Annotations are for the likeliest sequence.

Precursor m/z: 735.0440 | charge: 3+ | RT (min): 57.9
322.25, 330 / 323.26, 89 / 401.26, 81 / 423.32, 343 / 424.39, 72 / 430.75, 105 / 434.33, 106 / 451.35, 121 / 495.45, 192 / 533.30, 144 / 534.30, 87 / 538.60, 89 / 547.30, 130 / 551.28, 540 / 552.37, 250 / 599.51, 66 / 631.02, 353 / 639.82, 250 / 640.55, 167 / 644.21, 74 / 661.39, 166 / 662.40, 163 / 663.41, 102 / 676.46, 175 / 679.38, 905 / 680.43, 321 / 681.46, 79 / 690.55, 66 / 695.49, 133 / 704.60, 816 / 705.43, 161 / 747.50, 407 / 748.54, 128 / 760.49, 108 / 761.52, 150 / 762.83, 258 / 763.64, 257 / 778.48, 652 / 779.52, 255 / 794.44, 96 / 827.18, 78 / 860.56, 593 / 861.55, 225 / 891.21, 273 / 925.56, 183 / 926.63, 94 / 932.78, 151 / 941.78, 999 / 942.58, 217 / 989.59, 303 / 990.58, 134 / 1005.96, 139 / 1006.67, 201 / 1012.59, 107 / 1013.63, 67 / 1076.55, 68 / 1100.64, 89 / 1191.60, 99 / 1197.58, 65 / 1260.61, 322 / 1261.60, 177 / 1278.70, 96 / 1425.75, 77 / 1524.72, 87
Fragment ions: 322.25 y2; 423.32 y3; 551.28 y4; 679.38 y5; 778.48 y6; 925.56 y7; 1012.59 y8; 434.33 b1; 547.30 b2; 676.46 b3; 747.50 b4; 860.56 b5; 989.59 b6; 495.45 b6(2+); 1076.55 b7; 1191.60 b8; 1278.70 b9; 639.82 b9(2+); 1425.75 b10; 1524.72 b11; 762.83 b11(2+); 827.18 b12(2+); 891.21 b13(2+); 941.78 b14(2+); 533.30 y4-H2O; 661.39 y5-H2O; 760.49 y6-H2O; 761.52 y6-NH3; 1197.58 y10-NH3; 631.02 b9-H2O(2+); 704.60 b10-H2O(2+); 424.39 y3+i; 552.37 y4+i; 680.43 y5+i; 748.54 b4+i; 779.52 y6+i; 861.55 b5+i; 926.63 y7+i; 990.58 b6+i; 1013.63 y8+i
Possible peptides:
1. (itraq8)-EIEAIESDSFVQQTFR [0.99]
Formula: C90[13C]7H151N24[15N]O33; Theoretical neutral mass: 2202.1111 Da; Matched intensity: 77%; Cleavages seen: 14 of 15; Neutral mass: 2202.110 Da; Order not fixed by the main ion series: F15-R16

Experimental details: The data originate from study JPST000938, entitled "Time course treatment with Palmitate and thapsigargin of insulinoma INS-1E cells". In terms of species, the sample is from Rattus rattus. Experimental condition: material: INS-1E insulinoma cells; strain: INS-1E. The protein sample was treated with trypsin for digestion. The mass spectrometer used was LTQ Orbitrap Velos, with CID as the fragmentation method. Fragment masses are of low resolution, good to about 0.5 m/z.